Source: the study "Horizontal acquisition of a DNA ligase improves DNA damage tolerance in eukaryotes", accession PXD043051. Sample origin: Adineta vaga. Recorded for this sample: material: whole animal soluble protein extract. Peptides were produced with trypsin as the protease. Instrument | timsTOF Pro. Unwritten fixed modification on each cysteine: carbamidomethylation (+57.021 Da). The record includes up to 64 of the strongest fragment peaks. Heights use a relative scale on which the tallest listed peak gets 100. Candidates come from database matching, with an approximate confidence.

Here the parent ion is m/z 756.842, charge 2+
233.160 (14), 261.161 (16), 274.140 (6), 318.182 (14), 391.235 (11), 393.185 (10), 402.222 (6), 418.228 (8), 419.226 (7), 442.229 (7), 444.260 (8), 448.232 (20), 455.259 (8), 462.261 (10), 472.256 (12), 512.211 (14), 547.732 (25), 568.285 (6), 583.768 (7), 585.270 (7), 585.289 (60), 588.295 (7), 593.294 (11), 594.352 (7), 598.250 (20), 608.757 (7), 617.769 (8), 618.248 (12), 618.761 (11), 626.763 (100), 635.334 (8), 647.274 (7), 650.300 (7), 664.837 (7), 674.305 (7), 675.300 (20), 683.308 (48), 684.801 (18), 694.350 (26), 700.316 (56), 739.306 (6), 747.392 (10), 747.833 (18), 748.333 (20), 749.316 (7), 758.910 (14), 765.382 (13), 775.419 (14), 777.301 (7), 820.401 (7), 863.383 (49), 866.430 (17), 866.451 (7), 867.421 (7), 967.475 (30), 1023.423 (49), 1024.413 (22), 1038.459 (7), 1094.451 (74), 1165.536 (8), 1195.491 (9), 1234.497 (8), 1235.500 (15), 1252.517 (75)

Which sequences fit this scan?
FLGTACYDHSWR
Estimated confidence: 99%

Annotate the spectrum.
626.763 y_10^2+, 1252.517 y_10, 1094.451 y_8, 585.289 y_4, 700.316 y_5, 1023.423 y_7, 863.383 y_6, 683.308 y_11^2+, 547.732 y_8^2+, 748.333 precursor-NH3^2+, 448.232 y_3, 598.250 y_9^2+, 747.833 precursor-H2O^2+, 261.161 b_2, 1235.500 y_10-NH3, 318.182 b_3, 512.211 y_7^2+, 472.256 b_5-H2O, 618.248 y_10-NH3^2+, 391.235 a_4, 1195.491 y_9, 1234.497 y_10-H2O, 617.769 y_10-H2O^2+, 419.226 b_4, 674.305 y_11-H2O^2+, 650.300 b_6

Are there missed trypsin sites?
No, none.